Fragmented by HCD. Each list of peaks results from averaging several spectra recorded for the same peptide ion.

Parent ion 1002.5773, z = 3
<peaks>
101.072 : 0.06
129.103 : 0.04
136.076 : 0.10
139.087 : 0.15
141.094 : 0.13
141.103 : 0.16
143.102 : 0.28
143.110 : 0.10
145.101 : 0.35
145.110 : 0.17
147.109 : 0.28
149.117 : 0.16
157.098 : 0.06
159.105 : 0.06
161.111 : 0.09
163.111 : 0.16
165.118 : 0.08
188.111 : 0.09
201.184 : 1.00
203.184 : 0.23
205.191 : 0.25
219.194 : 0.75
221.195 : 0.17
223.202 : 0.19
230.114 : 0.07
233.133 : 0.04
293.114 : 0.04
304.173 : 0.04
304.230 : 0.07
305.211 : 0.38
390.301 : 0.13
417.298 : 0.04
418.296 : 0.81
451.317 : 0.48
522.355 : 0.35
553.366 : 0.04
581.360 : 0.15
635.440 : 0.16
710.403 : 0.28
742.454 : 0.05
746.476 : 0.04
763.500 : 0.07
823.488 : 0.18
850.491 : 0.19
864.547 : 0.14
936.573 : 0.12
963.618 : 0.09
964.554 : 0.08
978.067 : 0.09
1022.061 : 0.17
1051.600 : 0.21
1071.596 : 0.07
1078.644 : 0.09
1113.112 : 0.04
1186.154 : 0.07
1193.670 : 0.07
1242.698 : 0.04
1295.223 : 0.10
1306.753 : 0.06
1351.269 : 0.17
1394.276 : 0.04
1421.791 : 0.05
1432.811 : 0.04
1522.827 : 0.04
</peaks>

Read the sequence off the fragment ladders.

The precursor at m/z 1002.5773 with charge 3+ has a neutral mass of 3004.710 Da.

The y ions, taken from the C-terminus, build up from water plus a proton (19.018):
y1 451.317: +432.299 = K(+304.21)
y2 522.355: +71.038 = A
y3 635.440: +113.085 = L/I
y4 763.500: +128.060 = Q
y5 864.547: +101.047 = T
y6 963.618: +99.071 = V
y7 1078.644: +115.026 = D
y8 1193.670: +115.026 = D
y9 1306.753: +113.083 = L/I
y10 1421.791: +115.038 = D
y11 1522.827: +101.036 = T
Difference between MH+ and the last y ion: 1482.89 = a gap, left open

b-ion ladder, read starting at the N-terminus, from a single proton (1.007):
b1 418.296: +417.289 = L/I with the terminal +304.21
b2 581.360: +163.064 = Y
b3 710.403: +129.043 = E
b4 823.488: +113.085 = L/I
b5 936.573: +113.085 = L/I
b6 1051.600: +115.027 = D

From b 1051.600, y 1522.827 and the neutral mass: 432.30 = K(+304.21)

The spectrum is assigned to [iTRAQ8plex]-IYELLDK[iTRAQ8plex]TDIDDVTQLAK[iTRAQ8plex], calculated mass 3004.710 Da. These steps cannot tell L from I.

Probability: 0.99
Fragment matches:
- Q immonium, 101.07
- Y immonium, 136.08
- int(TQ), 230.11
- int(YE), 293.11
- intact tag, 305.21
- a1, 390.30
- b1, 418.30
- y1, 451.32
- y2, 522.36
- a2, 553.37
- b2, 581.36
- y3, 635.44
- b3, 710.40
- b7++, 742.45
- y4-NH3, 746.48
- y4, 763.50
- b4, 823.49
- b9++, 850.49
- y5, 864.55
- b5, 936.57
- y6, 963.62
- b11++, 964.55
- y12++, 978.07
- b12++, 1022.06
- b6, 1051.60
- b13++, 1071.60
- y7, 1078.64
- b14-H2O++, 1113.11
- b15++, 1186.15
- y8, 1193.67
- b16++, 1242.70
- y9, 1306.75
- y10, 1421.79
- y11, 1522.83